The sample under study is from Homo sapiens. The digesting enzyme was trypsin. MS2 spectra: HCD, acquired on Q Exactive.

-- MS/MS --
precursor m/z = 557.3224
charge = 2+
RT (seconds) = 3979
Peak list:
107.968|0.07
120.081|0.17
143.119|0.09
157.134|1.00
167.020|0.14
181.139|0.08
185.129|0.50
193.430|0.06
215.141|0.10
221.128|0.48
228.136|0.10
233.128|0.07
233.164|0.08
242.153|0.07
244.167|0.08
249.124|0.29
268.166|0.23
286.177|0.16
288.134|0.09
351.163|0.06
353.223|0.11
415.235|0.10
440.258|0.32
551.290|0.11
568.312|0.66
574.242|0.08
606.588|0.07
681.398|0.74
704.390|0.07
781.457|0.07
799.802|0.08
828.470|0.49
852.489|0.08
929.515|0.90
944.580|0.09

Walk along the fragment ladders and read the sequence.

Precursor m/z 557.3224, charge 2+, neutral mass 1112.630 Da.

y ions in order from the C-terminus, measured from water plus a proton (19.018):
y1 181.139: +162.121 = R(+6.02)
y3 353.223: +172.084 = possibly A + T (order not shown)
y4 440.258: +87.035 = S
y5 568.312: +128.054 = Q
y6 681.398: +113.086 = L/I
y7 828.470: +147.072 = F
y8 929.515: +101.045 = T
From the end of the y ladder to the whole peptide (MH+): 184.12 = possibly A + L/I (order not shown)

b ladder as read from the N-terminus, with a proton (1.007) as the base:
b2 185.129: +184.122 = possibly A + L/I (order not shown)
b3 286.177: +101.048 = T

What the steps support is (184.122 Da)TFLQS(172.084 Da)R[Label:13C(6)]; they leave the rest open. I and L are not distinguished.

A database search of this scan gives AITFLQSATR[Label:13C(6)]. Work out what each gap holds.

184.122 Da is AI, whose residues add up to 184.121.
172.084 Da is AT, whose residues add up to 172.085.
Whole peptide: calculated 1112.629 Da, measured 1112.630.

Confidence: 99%
Fragment annotation: imm(F) (120.08) | a2 (157.13) | y1 (181.14) | b2 (185.13) | internal IT (215.14) | internal TF-CO (221.13) | internal TF (249.12) | b3-H2O (268.17) | b3 (286.18) | y3 (353.22) | b4-H2O (415.24) | y4 (440.26) | y5-NH3 (551.29) | y5 (568.31) | y6 (681.40) | y7 (828.47) | y8 (929.52)